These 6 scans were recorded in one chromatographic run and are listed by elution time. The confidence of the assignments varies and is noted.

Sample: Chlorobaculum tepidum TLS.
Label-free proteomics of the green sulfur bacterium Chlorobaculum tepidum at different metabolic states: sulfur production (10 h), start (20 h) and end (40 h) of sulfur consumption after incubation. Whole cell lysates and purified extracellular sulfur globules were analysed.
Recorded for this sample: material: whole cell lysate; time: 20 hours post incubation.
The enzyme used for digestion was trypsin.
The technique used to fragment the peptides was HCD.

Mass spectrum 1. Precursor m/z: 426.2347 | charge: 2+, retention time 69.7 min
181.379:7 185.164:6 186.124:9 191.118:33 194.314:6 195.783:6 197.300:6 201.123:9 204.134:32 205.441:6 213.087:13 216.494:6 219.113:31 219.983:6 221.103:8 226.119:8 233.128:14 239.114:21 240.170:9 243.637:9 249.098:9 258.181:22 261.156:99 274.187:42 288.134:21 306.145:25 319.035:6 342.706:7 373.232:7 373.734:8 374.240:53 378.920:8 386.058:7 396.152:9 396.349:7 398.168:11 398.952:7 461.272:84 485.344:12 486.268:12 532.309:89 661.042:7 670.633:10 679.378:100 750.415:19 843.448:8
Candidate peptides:
#1 TAFASLGGK (near certain)
Monoisotopic mass: 850.4549 Da
Protein: K(+)-insensitive pyrophosphate-energized proton pump (hppA, Q8KDT8)
Taxon: Chlorobaculum tepidum
Neutral mass: 850.455 Da
Interpreted peaks:
y7	679.378
y3	261.156
y6	532.309
y5	461.272
y4	374.240
AF-CO internal	191.118
y2	204.134
AF internal	219.113
FAS internal	306.145
FAS-H2O internal	288.134
y8	750.415
y2-H2O	186.124
SL internal	201.123

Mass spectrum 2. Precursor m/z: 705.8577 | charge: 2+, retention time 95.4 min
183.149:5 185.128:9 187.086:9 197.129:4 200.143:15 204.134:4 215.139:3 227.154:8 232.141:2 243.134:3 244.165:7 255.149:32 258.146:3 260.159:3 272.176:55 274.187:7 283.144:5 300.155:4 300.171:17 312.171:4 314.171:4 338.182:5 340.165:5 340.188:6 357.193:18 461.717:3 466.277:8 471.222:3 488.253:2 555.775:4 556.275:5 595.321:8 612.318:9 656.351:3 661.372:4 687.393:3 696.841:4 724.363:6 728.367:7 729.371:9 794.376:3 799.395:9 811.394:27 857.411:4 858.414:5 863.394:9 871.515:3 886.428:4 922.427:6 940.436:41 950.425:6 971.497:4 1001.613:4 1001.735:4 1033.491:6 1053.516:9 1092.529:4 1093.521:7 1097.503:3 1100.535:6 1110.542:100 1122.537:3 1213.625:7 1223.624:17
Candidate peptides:
#1 WLGIESEEKYR as its M+1 isotope (near certain)
Monoisotopic mass: 1408.6987 Da
Protein: Thioredoxin reductase (trxB, Q8KE48)
Taxon: Chlorobaculum tepidum
Neutral mass: 1409.701 Da (M+1 peak)
Interpreted peaks:
y9	1110.542
a2	272.176
y7	940.436
y6	811.394
b3	357.193
b2	300.171
y10	1223.624
y10^2	612.318
y8	1053.516
y4	595.321
y3	466.277
y9-NH3	1093.521
y5	724.363
y7-H2O	922.427
y9^2 isotope	556.275
y2	338.182
y9^2	555.775
y9-H2O	1092.529
prec-NH3^2	696.841
GIE internal	300.155
y7-H2O^2	461.717
y6-NH3	794.376
IE internal	243.134
IE-CO internal	215.139
EK internal	258.146

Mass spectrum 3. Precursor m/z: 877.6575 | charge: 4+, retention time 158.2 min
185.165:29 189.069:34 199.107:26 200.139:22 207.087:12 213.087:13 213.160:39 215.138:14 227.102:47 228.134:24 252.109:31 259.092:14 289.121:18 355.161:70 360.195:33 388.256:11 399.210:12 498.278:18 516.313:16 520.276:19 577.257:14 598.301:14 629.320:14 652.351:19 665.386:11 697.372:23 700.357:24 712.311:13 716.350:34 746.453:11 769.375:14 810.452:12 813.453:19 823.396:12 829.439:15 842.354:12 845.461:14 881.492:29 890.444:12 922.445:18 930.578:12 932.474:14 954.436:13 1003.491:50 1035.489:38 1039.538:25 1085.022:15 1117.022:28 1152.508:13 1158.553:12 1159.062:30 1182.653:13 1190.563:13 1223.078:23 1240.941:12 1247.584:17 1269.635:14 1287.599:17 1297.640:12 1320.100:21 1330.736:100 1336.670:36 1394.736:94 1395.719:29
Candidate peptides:
#1 GMLNPEQVEEFYPELRDPDM[+15.9949]ESAIAMVHSR as its M+1 isotope (likely)
#2 GMLNPEQVEEFYPELRDPDMESAIAM[+15.9949]VHSR as its M+1 isotope (long shot)
Protein: Glutamate synthase [NADPH] large chain (gltB, Q8KFC6)
Taxon: Chlorobaculum tepidum
Neutral mass: 3506.601 Da (M+1 peak)
Interpreted peaks for the leading candidate:
y18-CH4SO^2	1003.491
y18^2	1035.489
b2	189.069
y20-CH4SO^2 isotope	1159.062
y19^2	1117.022
y6	700.357
y16^2	922.445
y4	498.278
y11	1247.584
y19-CH4SO^2	1085.022
y5	629.320
y20^2	1190.563
y20-CH4SO^2	1158.553
y3	399.210
y16-CH4SO^2	890.444

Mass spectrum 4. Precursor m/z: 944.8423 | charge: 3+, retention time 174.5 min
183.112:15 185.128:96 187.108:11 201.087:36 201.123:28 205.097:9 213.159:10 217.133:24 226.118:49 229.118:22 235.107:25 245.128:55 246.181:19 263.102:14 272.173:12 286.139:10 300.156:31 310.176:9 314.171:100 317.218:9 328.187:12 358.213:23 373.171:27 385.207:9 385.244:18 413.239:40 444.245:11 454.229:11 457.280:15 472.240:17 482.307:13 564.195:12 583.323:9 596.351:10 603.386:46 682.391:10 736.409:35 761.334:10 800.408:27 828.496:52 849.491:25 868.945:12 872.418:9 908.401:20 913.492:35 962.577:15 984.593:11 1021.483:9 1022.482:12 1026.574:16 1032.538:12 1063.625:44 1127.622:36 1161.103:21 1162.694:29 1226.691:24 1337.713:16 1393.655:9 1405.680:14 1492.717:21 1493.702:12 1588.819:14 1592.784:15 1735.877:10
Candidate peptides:
#1 LAEVVSGIDVIFGGHTHDGVPQPFIVK as its M+1 isotope (very likely)
Monoisotopic mass: 2830.5018 Da
Protein: Sulfur oxidation protein SoxB (soxB, Q8KDM5)
Taxon: Chlorobaculum tepidum
Neutral mass: 2831.505 Da (M+1 peak)
Interpreted peaks:
b3	314.171
b2	185.128
y7	828.496
y5	603.386
b4	413.239
AEV internal	300.156
SGID internal	373.171
PFI internal	358.213
y2	246.181
a4	385.244
y12	1337.713
PFIV internal	457.280
y15	1588.819
EVV internal	328.187
y9	984.593
y16	1735.877
PQPFIV internal	682.391
GID internal	286.139
EVV-H2O internal	310.176
PQPFI internal	583.323
GIDV internal	385.207

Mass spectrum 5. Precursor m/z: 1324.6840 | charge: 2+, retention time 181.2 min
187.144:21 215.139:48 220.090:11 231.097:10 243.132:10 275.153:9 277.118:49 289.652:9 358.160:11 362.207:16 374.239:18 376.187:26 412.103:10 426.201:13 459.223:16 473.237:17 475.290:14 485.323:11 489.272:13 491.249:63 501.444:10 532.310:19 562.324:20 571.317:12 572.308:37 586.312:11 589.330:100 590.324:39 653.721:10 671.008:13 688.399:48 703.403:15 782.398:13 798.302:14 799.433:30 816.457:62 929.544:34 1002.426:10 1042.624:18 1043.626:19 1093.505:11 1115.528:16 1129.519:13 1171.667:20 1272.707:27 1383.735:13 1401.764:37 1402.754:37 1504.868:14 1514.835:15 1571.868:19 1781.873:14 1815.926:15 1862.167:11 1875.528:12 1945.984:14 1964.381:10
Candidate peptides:
#1 TIFEVLEDEGIETELIQVGGTNIK as its M+1 isotope (near certain)
Monoisotopic mass: 2646.3640 Da
Protein: NADPH-dependent FMN reductase-like domain-containing protein (CT1300, Q8KCW0)
Taxon: Chlorobaculum tepidum
Neutral mass: 2647.353 Da (M+1 peak)
Interpreted peaks:
y6	589.330
b4	491.249
y8	816.457
FE internal	277.118
y7	688.399
b2	215.139
b5	590.324
y13	1401.764
b5-H2O	572.308
y9	929.544
y8-NH3	799.433
y12	1272.707
FEV internal	376.187
a2	187.144
y11	1171.667
a5	562.324
y5	532.310
y10 isotope	1043.626
y15	1571.868
y3	374.239
y10	1042.624
b4-H2O	473.237
b3	362.207
b10-H2O	1115.528
b6	703.403
y17	1815.926
y14	1514.835
y4	475.290
IFEV internal	489.272
y6-H2O	571.317
LED internal	358.160
ET internal	231.097
LE internal	243.132

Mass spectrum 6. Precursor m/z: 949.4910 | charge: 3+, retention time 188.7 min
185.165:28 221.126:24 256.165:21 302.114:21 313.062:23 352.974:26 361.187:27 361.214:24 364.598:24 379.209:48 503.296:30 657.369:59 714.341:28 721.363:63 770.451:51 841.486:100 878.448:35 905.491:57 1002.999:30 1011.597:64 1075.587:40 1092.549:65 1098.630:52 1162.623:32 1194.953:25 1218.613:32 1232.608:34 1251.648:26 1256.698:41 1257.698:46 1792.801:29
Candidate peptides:
#1 GAIHPGMTLVDWTFGTSGIALAM[+15.9949]AAVSR (very likely)
Monoisotopic mass: 2845.4255 Da
Protein: Cysteine synthase/cystathionine beta-synthase family protein (CT1921, Q8KB68)
Taxon: Chlorobaculum tepidum
Neutral mass: 2845.451 Da
Interpreted peaks:
y9-CH4SO	841.486
b11	1092.549
y11-CH4SO	1011.597
y7	721.363
y7-CH4SO	657.369
y9	905.491
y12-CH4SO	1098.630
y8-CH4SO	770.451
b4	379.209
y14-CH4SO isotope	1257.698
y14-CH4SO	1256.698
y11	1075.587
b9	878.448
y12	1162.623
y5	503.296
y7^2	361.187
y3	361.214
ALA internal	256.165